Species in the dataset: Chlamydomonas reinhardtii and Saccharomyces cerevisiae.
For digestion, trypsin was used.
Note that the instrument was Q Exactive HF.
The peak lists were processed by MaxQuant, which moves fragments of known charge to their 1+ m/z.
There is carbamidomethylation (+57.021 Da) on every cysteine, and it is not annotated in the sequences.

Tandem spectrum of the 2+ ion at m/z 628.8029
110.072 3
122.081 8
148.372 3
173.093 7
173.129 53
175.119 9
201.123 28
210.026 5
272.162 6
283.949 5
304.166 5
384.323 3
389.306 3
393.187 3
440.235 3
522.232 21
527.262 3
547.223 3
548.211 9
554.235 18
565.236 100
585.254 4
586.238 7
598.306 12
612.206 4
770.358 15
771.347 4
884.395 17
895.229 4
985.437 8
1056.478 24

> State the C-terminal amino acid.
Arginine, symbol R.

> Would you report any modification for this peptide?
No reportable modification.

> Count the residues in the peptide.
Its length is 13 residues.

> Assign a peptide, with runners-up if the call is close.
TVATNGDASGAHR
Certainty: near certain, 99%

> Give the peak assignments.
110.07 -> immonium H | 173.09 -> int AT | 173.13 -> a2 | 175.12 -> y1 | 201.12 -> b2 | 272.16 -> b3 | 440.24 -> y4 | 527.26 -> y5 | 598.31 -> y6 | 770.36 -> y8 | 884.40 -> y9 | 985.44 -> y10 | 1056.48 -> y11

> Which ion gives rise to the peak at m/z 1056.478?
At m/z 1056.478 the ion is y11, which denotes the last 11 residues (ATNGDASGAHR), charge 1+.

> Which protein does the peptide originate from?
Guanine nucleotide exchange factor SRM1 (SRM1, P21827, Saccharomyces cerevisiae), residues 5 to 17.

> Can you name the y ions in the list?
y1, y4, y5, y6, y8, y9, y10 and y11.